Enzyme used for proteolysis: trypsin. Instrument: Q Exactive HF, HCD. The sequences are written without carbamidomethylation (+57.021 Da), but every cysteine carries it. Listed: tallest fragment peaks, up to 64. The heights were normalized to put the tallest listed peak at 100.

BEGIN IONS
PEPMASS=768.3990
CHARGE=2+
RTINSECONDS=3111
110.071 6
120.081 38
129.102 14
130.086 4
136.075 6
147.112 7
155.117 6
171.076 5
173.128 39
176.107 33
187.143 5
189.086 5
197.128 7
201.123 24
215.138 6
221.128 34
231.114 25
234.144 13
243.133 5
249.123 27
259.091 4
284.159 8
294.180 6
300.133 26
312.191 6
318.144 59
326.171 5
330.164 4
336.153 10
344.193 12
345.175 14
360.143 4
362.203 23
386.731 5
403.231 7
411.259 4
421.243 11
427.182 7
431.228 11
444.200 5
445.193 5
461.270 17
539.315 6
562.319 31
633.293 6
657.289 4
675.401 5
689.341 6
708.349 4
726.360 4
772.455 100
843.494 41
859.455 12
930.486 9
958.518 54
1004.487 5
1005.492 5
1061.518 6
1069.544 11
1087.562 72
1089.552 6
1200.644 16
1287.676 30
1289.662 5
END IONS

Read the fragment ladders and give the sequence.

Precursor record: m/z 768.3990 | charge 2+ | neutral mass 1534.783 Da.

y ladder from the C-terminus, baseline water + proton = 19.018:
y1 147.112: +128.094 = K
y2 234.144: +87.032 = S
y3 362.203: +128.059 = Q
y4 461.270: +99.067 = V
y5 562.319: +101.049 = T
y6 675.401: +113.082 = L/I
y7 772.455: +97.054 = P
y8 843.494: +71.039 = A
y9 958.518: +115.024 = D
y10 1087.562: +129.044 = E
y11 1200.644: +113.082 = L/I
y12 1287.676: +87.032 = S
Difference between MH+ and the last y ion: 248.11 = a gap (could be F + T, in either order)

b ladder (N-terminus first), start = proton (1.007):
b2 249.123: +248.116 = a gap (could be F + T, in either order)
b3 336.153: +87.030 = S

Reading, N- to C-terminus: <gap 248.116>SLEDAPLTVQSK (unresolved stretches are given as masses). Any L could be I.

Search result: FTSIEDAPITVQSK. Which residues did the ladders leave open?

FT weighs 248.116, for the gap of 248.116.
Total: 1534.788 Da calculated, 1534.783 Da from the precursor.

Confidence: 0.99
Fragment ions: imm. F at 120.081, y(1)-18 at 129.102, y(1)-17 at 130.086, y(1) at 147.112, int TS-18 at 171.076, int SI-28 at 173.128, int IT-28 at 187.143, int TS at 189.086, int IT-18 at 197.128, int SI at 201.123, int IT at 215.138, a(2) at 221.128, b(2)-18 at 231.114, y(2) at 234.144, int IE at 243.133, b(2) at 249.123, int PIT-18 at 294.180, int PIT at 312.191, b(3)-18 at 318.144, int SIE at 330.164, b(3) at 336.153, y(3)-18 at 344.193, y(3)-17 at 345.175, y(3) at 362.203, y(7)(2+) at 386.731, int PITV at 411.259, b(4)-18 at 431.228, int SIED at 445.193, y(4) at 461.270, int PITVQ at 539.315, y(5) at 562.319, y(6) at 675.401, y(7) at 772.455, y(8) at 843.494, y(9) at 958.518, y(10)-18 at 1069.544, y(10) at 1087.562, y(11) at 1200.644, y(12) at 1287.676